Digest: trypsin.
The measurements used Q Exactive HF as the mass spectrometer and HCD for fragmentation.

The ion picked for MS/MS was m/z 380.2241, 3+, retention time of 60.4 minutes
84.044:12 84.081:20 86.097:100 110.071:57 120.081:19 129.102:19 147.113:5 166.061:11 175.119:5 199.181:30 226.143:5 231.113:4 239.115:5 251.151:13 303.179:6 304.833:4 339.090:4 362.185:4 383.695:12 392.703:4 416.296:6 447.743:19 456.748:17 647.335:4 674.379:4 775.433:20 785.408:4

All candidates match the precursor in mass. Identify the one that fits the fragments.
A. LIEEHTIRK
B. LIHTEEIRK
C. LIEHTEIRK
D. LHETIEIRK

Result: B, LIHTEEIRK. The counts of b and y ions that match are 4 for A, 6 for B, 4 for C and 4 for D.

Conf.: near certain, 99%
Identified fragments: 86.097 immonium L/I, 110.071 immonium H, 199.181 a2, 84.081 immonium K-NH3, 775.433 y6, 447.743 y7-H2O(2+), 129.102 y1-H2O, 456.748 y7(2+), 251.151 internal-IH, 84.044 immonium E-H2O, 416.296 y3, 239.115 internal-HT, 147.113 y1, 362.185 b6(2+), 674.379 y5, 304.833 y7(3+)